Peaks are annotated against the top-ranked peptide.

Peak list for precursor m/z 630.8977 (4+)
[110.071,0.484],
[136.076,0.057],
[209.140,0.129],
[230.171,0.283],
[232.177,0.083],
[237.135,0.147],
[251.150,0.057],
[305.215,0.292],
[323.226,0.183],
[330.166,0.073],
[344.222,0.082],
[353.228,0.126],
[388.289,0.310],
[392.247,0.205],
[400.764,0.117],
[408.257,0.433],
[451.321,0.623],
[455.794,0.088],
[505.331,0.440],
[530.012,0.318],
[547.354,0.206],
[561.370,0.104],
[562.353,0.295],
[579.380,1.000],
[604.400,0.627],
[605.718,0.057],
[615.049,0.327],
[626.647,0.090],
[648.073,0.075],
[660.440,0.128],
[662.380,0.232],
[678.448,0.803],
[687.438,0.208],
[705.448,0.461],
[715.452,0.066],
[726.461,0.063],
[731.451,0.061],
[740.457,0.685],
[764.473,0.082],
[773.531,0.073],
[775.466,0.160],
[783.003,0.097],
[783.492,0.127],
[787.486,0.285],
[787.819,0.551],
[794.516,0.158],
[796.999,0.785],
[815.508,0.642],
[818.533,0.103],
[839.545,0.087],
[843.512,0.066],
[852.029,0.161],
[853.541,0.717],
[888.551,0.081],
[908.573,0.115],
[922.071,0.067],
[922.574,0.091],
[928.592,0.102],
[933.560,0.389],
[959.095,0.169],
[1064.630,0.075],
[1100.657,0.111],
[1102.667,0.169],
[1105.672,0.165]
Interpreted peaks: 579.380: y2, 678.448: y3, 796.999: b10(2+), 853.541: b11(2+), 740.457: b9(2+), 815.508: y4, 604.400: b3, 451.321: y1, 110.071: imm(H), 705.448: b4, 505.331: b2, 408.257: y4(2+), 933.560: b6, 615.049: b12(3+), 530.012: y9(3+), 562.353: y2-NH3, 305.215: intact tag, 662.380: int DGGK(+304.21), 687.438: b4-H2O, 547.354: int GGK(+304.21), 392.247: b1, 959.095: y12(2+), 852.029: y10(2+), 794.516: y9(2+), 237.135: int HV, 209.140: int HV-CO, 660.440: y3-H2O, 908.573: y11(2+), 561.370: y2-H2O, 818.533: b5, 928.592: y5, 922.574: b12(2+) M+1, 626.647: prec-NH3(4+), 648.073: b13(3+), 330.166: int TLD, 922.071: b12(2+), 843.512: y10-NH3(2+), 731.451: b9-H2O(2+), 251.150: int IH
Proposed sequence: (+304.21)-SLVTLDGGK(+304.21)LIHVQK(+304.21), secure
Mods: a TMTpro tag on the N-terminus, a TMTpro tag on K9 and a TMTpro tag on K15
Precursor mass error: -0.2 ppm
Matched intensity: 77%
Backbone bonds with an ion: 12 of 14
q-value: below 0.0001
Protein match: Fatty acid-binding protein, heart (Fabp3, P11404)
Measured neutral mass: 2519.562 Da
Order not shown by the fragments: G7-K9

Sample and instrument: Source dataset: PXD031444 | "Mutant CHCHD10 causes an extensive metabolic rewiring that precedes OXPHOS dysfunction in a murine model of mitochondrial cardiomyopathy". The sample under study is from Mus musculus. Experimental condition: material: heart. Digestion protease: trypsin. MS/MS on Orbitrap Fusion Lumos, fragmentation by HCD.